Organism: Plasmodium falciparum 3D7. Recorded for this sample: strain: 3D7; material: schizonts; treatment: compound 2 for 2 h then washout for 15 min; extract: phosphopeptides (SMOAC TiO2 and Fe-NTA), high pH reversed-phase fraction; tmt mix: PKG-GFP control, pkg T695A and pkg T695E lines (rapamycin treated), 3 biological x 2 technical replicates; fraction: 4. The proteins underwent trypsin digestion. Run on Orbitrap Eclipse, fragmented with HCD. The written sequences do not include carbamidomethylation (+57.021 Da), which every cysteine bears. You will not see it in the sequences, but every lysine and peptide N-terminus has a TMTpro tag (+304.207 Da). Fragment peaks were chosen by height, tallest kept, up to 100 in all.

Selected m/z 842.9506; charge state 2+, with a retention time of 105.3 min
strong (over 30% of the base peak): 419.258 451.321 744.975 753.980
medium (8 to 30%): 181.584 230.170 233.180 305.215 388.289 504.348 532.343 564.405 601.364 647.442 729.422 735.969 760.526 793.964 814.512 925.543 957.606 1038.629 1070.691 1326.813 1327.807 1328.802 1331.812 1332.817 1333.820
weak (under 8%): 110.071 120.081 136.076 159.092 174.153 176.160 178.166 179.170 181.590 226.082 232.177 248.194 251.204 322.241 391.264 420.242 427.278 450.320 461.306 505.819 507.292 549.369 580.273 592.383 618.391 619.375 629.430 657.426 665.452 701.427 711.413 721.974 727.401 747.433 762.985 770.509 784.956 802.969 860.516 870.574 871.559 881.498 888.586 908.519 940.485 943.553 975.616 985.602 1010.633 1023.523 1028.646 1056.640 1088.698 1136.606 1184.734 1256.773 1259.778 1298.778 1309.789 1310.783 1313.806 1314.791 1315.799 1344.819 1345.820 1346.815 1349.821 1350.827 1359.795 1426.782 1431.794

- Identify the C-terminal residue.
  Residue: lysine (K).

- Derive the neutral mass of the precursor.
  1683.887 Da = 2 × (m/z − 1.00728).

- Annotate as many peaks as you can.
  cleaved tag at 305.215; a1+ at 391.264; b1+ at 419.258; y1+ at 451.321; a2+ at 504.348; b2+ at 532.343; y2+ at 564.405; b3-H3PO4+ at 601.364; y3-H3PO4+ at 647.442; y3-H2O+ at 727.401; b4-H3PO4+ at 729.422; y4-H3PO4+ at 760.526; parent-H3PO4++ at 793.964; y5-H3PO4+ at 888.586; b5+ at 940.485; b6-H3PO4+ at 1023.523; b7-H3PO4+ at 1136.606

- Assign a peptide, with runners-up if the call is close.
  NIS[Phospho]QIT[Phospho]IK 99%

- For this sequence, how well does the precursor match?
  Using the theoretical m/z of 842.9502, one obtains an error of +0.5 ppm.

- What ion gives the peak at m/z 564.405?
  The ion observed at m/z 564.405 is y2+. It represents the last 2 residues (IK), charge 1+.

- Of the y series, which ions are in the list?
  y1 and y2.